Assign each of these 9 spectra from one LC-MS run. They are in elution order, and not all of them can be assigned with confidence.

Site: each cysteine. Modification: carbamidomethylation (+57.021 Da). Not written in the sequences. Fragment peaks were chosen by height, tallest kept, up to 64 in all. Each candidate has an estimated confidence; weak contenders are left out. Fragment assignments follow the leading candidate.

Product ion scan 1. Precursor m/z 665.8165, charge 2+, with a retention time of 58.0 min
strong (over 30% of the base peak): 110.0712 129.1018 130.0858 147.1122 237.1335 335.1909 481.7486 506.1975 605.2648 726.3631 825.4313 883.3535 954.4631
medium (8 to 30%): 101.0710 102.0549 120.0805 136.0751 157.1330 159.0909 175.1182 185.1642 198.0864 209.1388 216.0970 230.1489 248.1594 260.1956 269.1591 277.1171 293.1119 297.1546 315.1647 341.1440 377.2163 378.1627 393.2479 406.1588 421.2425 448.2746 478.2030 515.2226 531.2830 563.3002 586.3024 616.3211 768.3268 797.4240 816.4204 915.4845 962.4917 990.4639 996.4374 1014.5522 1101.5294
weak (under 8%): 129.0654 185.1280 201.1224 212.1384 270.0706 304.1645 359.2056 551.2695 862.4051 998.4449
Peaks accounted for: none
Assignment: unidentified
Neutral mass: 1329.618 Da

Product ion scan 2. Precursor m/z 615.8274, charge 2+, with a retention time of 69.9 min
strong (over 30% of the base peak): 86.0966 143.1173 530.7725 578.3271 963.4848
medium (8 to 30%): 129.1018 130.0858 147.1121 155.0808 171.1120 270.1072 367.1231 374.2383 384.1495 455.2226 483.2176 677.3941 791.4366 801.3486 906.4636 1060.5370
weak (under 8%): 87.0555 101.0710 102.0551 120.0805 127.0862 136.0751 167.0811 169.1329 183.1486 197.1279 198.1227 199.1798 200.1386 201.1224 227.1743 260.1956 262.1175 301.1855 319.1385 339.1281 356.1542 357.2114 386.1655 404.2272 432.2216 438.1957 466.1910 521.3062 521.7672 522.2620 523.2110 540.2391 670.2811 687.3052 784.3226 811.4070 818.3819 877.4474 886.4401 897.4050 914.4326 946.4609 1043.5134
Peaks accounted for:
ion	m/z
imm L/I	86.0966
imm N	87.0555
a1	101.0710
imm F	120.0805
y1-H2O	129.1018
y1-NH3	130.0858
y1	147.1121
b6-NH3	670.2811
b6	687.3052
b7-NH3	784.3226
b7	801.3486
a8	886.4401
b8-NH3	897.4050
b8	914.4326
Assignment: QADFQPNIIGK, long shot, 25% or NPLEFNQAGLK, long shot, 10%
More than one sequence is compatible with the scan.
Neutral mass: 1229.640 Da

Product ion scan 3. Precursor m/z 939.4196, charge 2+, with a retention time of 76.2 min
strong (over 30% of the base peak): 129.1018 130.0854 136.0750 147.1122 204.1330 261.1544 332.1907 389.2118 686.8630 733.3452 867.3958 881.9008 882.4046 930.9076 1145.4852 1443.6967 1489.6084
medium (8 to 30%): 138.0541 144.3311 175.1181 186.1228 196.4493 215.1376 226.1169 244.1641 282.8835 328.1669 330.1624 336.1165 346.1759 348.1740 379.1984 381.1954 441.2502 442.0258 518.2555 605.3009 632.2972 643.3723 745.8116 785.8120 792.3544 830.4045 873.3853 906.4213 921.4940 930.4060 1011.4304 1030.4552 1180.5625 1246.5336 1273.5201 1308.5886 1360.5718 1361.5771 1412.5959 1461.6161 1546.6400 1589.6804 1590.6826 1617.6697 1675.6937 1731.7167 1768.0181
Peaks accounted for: none
Assignment: unassigned
Neutral mass: 1876.825 Da

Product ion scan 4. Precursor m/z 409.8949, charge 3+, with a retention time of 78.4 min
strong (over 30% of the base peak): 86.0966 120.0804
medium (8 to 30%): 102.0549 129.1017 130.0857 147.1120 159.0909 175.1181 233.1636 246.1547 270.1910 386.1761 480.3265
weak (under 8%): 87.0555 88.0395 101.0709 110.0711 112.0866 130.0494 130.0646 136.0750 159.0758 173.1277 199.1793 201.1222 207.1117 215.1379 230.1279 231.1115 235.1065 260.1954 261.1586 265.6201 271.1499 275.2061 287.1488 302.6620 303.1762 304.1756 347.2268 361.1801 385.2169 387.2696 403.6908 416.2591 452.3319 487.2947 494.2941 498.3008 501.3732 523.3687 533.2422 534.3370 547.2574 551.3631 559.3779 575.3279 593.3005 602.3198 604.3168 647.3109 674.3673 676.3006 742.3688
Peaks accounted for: none
Assignment: no reliable match
Neutral mass: 1226.663 Da

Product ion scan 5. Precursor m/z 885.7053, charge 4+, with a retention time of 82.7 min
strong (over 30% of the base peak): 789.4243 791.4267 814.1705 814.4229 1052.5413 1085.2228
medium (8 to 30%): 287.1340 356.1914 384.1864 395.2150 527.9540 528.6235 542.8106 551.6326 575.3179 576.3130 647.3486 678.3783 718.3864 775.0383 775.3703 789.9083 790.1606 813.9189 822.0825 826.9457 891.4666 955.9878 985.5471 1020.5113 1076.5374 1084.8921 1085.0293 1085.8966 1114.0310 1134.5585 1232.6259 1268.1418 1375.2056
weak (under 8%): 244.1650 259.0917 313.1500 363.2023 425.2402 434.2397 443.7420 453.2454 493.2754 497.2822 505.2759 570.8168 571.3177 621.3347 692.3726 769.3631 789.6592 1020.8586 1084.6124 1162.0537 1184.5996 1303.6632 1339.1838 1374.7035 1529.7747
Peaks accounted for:
ion	m/z
internal EE	259.0917
b4	287.1340
a5	356.1914
internal APPP	363.2023
b5	384.1864
internal PVVE	425.2402
internal PPPAA	434.2397
internal PAAAAA	453.2454
y5	497.2822
internal PPPAAA	505.2759
y15³⁺	527.9540
y16³⁺	551.6326
y11²⁺	570.8168
y11²⁺ isotope	571.3177
y13²⁺	678.3783
y15²⁺	791.4267
y23³⁺	822.0825
y16²⁺	826.9457
y17²⁺	891.4666
y18²⁺	955.9878
y19²⁺	1020.5113
y32³⁺	1052.5413
y33³⁺	1084.8921
y20²⁺	1085.0293
y33³⁺ isotope	1085.2228
y21²⁺	1134.5585
y23²⁺	1232.6259
y24²⁺	1268.1418
y25²⁺	1303.6632
y26²⁺	1339.1838
y27²⁺	1374.7035
y27²⁺ isotope	1375.2056
y31²⁺	1529.7747
Assignment: SGAAPPPAAAAAAAPVVEEEEAPESKPAGVYRPPGAR at M+1, very likely, 90%
Neutral mass: 3538.792 Da (M+1 peak)

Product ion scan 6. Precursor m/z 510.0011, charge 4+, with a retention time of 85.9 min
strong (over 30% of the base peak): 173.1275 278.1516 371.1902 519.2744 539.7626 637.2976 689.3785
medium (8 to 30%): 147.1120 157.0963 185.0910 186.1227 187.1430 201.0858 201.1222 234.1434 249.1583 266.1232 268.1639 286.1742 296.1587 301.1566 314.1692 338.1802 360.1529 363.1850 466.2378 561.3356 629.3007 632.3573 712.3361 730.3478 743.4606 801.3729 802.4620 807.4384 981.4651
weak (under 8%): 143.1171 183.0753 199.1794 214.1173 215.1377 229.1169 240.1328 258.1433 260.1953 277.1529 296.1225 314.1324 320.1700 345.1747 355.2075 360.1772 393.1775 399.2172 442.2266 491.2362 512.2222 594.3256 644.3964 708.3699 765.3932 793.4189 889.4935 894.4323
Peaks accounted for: none
Assignment: no peptide assigned
Neutral mass: 2035.975 Da

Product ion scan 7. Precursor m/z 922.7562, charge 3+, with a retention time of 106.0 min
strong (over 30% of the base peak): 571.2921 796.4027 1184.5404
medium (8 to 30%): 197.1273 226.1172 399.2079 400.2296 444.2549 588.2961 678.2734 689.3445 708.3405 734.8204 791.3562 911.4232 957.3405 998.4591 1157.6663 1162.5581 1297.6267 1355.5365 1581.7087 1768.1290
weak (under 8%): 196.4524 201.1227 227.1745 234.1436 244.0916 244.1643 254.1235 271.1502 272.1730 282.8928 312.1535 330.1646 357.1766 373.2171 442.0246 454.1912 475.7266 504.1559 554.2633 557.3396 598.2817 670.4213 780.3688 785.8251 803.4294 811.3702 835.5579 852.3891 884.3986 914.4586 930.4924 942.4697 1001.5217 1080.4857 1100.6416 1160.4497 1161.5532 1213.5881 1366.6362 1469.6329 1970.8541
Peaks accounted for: none
Assignment: no confident match
Neutral mass: 2765.247 Da
Some peaks fit a peptide that may have been co-isolated: LTDFGFCAQITPEQSK (2+), giving y2 234.1436, b3 330.1646, y5 588.2961, y6 689.3445, y8 930.4924, y9 1001.5217, y10 1161.5532

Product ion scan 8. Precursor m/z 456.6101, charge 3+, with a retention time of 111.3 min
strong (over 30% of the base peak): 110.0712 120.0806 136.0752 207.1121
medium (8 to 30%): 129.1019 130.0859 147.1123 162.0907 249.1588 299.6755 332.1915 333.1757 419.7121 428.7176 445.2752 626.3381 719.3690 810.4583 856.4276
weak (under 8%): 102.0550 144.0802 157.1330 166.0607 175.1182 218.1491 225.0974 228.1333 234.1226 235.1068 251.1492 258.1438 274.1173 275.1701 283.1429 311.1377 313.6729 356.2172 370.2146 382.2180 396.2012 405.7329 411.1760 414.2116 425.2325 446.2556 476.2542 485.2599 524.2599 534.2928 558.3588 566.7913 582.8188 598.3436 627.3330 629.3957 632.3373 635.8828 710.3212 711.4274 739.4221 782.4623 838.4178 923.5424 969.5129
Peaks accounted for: none
Assignment: no confident match
Neutral mass: 1366.808 Da

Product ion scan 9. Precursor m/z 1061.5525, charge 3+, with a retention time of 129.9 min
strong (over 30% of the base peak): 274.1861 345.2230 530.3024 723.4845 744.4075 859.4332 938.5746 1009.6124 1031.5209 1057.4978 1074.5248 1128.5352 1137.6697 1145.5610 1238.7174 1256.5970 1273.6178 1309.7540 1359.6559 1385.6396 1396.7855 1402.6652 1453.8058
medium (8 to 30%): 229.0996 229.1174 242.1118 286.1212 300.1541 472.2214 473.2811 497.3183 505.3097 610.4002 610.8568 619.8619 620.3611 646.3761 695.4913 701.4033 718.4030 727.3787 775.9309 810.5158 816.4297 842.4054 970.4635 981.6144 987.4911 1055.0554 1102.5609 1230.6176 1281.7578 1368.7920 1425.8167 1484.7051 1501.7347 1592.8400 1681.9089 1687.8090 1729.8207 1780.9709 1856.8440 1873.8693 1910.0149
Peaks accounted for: none
Assignment: no peptide assigned
Neutral mass: 3181.636 Da

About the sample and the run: The sample was taken from Sparus aurata. Sample conditions: material: skin mucus; treatment: hypoxia. The enzyme used for digestion was trypsin. Data acquired on Q Exactive.